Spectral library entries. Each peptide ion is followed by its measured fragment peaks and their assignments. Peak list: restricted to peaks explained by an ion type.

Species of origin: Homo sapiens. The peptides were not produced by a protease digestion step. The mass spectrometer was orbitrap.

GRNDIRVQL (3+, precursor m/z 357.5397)
84.045  13 "imm. Q-NH3"
86.097  100 "imm. L/I"
101.072  4 "imm. Q"
132.102  19 "y1"
197.103  3 "b2-NH3"
243.134  3 "y2-NH3"
328.173  6 "b3"
385.219  4 "internal-DIR"
443.199  36 "b4"
461.747  5 "b8-NH3^2"
498.304  18 "y4-NH3"
515.331  4 "y4"
712.384  58 "b6"
783.457  9 "a7"
811.451  18 "b7"
911.517  21 "a8"
939.513  31 "b8"
Confidence: high

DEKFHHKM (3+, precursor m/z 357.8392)
84.045  11 "imm. E-H2O"
84.081  27 "imm. K-NH3"
88.040  32 "a1"
102.055  12 "imm. E"
104.053  39 "imm. M"
110.072  22 "imm. H"
120.081  8 "imm. F"
150.059  11 "y1"
208.109  8 "y3^2"
217.082  20 "a2"
278.153  10 "y2"
350.173  6 "y5^2"
415.213  15 "y3"
461.728  5 "b7^2"
550.287  9 "internal-KFHH"
552.267  5 "y4"
699.335  5 "y5"
827.434  25 "y6"
938.466  100 "y7-H2O"
956.477  24 "y7"
1071.502  29 "parent"
Confidence: high